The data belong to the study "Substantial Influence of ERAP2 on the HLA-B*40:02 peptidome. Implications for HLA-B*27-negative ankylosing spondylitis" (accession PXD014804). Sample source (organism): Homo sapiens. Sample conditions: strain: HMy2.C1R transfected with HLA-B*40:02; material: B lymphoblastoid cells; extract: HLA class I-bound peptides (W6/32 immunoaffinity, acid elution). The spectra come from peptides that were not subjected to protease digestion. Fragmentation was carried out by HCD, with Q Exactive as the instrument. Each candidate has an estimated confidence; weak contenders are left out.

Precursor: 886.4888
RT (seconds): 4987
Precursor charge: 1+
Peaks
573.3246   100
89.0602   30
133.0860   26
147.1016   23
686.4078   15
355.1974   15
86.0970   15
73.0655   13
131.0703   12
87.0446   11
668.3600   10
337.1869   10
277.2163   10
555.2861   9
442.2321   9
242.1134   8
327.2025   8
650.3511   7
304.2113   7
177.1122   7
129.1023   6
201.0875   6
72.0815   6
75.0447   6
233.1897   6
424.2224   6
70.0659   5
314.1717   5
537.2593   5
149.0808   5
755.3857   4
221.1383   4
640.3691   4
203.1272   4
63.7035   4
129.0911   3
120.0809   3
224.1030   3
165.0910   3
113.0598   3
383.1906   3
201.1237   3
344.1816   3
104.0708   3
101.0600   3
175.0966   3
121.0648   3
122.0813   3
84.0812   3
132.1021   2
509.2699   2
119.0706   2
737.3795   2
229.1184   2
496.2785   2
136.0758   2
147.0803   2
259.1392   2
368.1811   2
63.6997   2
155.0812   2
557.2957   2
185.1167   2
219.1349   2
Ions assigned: 70.07 imm(P); 86.10 imm(L/I); 132.10 y1; 201.09 b2; 201.12 y2-18; 219.13 y2; 224.10 internal-PGS-18; 242.11 internal-PGS; 314.17 b3; 355.20 internal-LPGS; 442.23 internal-PGSLS; 537.26 b6-18; 555.29 b6; 573.32 y6; 640.37 a7; 650.35 b7-18; 668.36 b7; 686.41 y7; 737.38 b8-18; 755.39 b8
Peptide matches:
* AELPGSLSL (confidence 0.95)
Chemical formula: C39H67N9O14
Share of listed intensity explained: 47%
Protein: Zinc finger protein PLAGL2 (PLAGL2, Q9UPG8)